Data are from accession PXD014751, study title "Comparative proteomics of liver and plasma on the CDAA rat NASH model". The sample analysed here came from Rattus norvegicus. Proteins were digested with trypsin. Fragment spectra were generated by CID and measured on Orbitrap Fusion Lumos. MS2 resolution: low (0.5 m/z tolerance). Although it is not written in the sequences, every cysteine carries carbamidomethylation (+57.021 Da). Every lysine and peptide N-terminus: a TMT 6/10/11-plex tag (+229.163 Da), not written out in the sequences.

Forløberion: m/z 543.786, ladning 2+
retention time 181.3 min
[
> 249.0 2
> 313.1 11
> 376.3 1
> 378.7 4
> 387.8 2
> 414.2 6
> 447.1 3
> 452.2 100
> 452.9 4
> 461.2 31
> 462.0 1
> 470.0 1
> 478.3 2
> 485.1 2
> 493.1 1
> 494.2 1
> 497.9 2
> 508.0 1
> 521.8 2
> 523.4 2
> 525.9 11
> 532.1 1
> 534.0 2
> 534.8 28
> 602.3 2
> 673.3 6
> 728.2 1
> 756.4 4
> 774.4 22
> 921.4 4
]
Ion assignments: y2 (313.1), y3 (414.2), precursor-H2O(2+) (534.8), b4 (602.3), b5 (673.3), b6-H2O (756.4), b6 (774.4), b7 (921.4)
Peptide: ETAAATFF (firm)
Mods: only the fixed ones
Calculated mass: 1085.5596 Da
Bonds covered: 4 of 7
Precursor neutral mass: 1085.557 Da
Peptide ends: one end was not made by the enzyme